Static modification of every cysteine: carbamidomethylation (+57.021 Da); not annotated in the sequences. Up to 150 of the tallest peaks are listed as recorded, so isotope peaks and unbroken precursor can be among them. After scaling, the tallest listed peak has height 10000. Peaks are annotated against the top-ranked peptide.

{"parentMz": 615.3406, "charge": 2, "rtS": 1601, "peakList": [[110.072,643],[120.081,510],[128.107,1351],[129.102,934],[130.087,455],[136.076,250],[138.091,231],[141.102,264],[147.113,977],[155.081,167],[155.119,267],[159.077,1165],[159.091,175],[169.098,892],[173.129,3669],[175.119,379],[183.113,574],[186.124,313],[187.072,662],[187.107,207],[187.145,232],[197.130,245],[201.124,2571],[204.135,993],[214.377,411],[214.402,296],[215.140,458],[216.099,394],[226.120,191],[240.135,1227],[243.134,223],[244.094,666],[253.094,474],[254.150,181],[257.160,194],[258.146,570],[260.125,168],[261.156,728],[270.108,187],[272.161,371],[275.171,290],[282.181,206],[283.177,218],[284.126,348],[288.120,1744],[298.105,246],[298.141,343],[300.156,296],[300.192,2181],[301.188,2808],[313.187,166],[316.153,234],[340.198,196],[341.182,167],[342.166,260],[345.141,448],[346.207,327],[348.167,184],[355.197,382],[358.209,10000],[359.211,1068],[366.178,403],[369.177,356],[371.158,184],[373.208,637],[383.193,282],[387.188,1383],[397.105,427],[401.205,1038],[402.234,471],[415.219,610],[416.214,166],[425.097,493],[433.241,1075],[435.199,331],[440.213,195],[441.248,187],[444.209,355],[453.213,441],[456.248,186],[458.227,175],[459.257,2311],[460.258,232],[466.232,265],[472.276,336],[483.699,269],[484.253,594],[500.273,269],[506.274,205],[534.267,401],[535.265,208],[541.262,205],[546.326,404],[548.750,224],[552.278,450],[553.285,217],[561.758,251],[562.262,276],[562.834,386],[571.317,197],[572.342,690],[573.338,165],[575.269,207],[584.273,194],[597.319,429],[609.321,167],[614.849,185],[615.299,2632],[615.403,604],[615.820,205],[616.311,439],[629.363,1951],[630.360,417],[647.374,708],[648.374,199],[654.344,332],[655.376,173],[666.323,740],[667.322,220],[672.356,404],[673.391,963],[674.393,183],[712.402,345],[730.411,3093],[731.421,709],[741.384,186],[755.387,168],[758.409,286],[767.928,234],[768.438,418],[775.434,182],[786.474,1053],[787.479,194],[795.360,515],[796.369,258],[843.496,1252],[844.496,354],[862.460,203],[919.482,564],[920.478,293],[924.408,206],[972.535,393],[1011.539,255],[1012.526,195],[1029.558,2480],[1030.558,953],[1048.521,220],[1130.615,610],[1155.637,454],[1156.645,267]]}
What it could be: none found

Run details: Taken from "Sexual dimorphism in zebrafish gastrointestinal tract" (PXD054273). Sample species: Danio rerio. Conditions of this sample: material: gastrointestinal tract. Protein cleavage by trypsin. Which instrument and fragmentation? Q Exactive HF and HCD.